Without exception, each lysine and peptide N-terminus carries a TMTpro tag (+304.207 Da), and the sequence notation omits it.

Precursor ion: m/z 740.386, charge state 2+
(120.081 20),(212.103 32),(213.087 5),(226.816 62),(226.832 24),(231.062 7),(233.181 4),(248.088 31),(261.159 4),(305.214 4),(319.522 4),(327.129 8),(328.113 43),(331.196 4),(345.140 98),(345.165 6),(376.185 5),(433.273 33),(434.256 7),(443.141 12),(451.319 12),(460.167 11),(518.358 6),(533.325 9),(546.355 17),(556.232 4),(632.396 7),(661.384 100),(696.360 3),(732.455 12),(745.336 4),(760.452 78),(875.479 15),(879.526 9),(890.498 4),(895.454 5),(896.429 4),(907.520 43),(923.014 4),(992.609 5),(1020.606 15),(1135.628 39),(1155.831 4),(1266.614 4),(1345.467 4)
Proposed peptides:
1) QLDVFLDPND: confident, 99%
Mods: only the fixed ones
Formula: C60[13C]7H103N13[15N]2O22
Explained intensity: 77%
Bond coverage: 8 of 9
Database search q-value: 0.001
Measured neutral mass: 1478.757 Da
Specificity: one end was not made by the enzyme
Residues whose order the peaks leave open: N9-D10
Peak assignments:
- y_2, 248.088
- y_3, 345.140
- y_4, 460.167
- b_1, 433.273
- b_2, 546.355
- b_3, 661.384
- b_4, 760.452
- b_5, 907.520
- b_6, 1020.606
- b_7, 1135.628
- y_2-NH3, 231.062
- y_3-H2O, 327.129
- y_3-NH3, 328.113
- y_4-NH3, 443.141
- b_5-NH3, 890.498
- a_2, 518.358
- a_4, 732.455
- a_5, 879.526
- a_6, 992.609
- internal PN, 212.103
- internal DP, 213.087
- internal FL, 261.159
- internal FLD, 376.185
- imm. F, 120.081
- cleaved tag, 305.214

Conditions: Digested with trypsin. Instrument for these spectra: Orbitrap Fusion Lumos.